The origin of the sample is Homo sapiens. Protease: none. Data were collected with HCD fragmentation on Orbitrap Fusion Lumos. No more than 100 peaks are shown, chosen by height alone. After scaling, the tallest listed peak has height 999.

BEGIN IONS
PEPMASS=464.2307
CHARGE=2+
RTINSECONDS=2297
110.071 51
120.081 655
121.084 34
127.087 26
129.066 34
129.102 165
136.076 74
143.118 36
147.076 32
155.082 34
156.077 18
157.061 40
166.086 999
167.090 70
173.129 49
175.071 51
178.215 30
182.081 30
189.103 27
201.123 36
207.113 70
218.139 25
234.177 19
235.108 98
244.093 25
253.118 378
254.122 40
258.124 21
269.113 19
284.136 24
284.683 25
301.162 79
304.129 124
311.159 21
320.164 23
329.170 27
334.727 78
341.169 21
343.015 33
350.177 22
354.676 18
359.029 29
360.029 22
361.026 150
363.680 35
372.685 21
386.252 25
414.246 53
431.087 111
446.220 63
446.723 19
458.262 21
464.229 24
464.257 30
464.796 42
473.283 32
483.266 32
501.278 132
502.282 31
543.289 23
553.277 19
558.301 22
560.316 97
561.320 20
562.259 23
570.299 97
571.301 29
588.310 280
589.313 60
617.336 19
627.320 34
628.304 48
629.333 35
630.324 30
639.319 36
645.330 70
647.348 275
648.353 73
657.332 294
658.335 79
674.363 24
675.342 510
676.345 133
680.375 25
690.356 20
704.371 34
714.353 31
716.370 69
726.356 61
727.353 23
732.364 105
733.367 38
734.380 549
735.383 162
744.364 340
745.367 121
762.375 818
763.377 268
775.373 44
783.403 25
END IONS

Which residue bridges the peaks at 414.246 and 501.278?
Gap 87.032: serine (S), residue mass 87.032.

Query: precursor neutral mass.
Applying (m/z − 1.00728) × 2 yields 926.447 Da.

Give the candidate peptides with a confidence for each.
GSRISSSSF
ID confidence: 99%
Also possible: nothing close

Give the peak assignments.
y1 166.086
b8 762.375
imm F 120.081
a8 734.380
b7 675.342
y2 253.118
b8-H2O 744.364
b7-H2O 657.332
b6 588.310
a7 647.348
b8 iso1 763.377
a8 iso1 735.383
b7 iso1 676.345
b5 501.278
b8-H2O iso1 745.367
y2-H2O 235.108
a6 560.316
b6-H2O 570.299
b7-H2O iso1 658.335
b3 301.162
a7 iso1 648.353
y1 iso1 167.090
b6 iso1 589.313
b4 414.246
int SS 175.071
int IS-CO 173.129
y2 iso1 254.122
int SS-H2O 157.061
int IS 201.123
imm F iso1 121.084
b5-H2O 483.266
int SS-CO 147.076
a5 473.283
b5 iso1 502.282
b6-H2O iso1 571.301
b7-H2O++ 329.170
y7 783.403
a4 386.252
b3-NH3 284.136
parent++ 464.229
b8-H2O++ 372.685
a6 iso1 561.320

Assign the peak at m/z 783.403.
m/z 783.403 is due to y7, that is, the last 7 residues (RISSSSF), charge 1+.

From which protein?
Keratin, type II cytoskeletal 8 (KRT8, P05787), residues 30 to 38.

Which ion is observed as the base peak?
m/z 166.086 is identified as y1, representing the last residue (F), charge 1+.

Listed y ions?
y1, y2 and y7.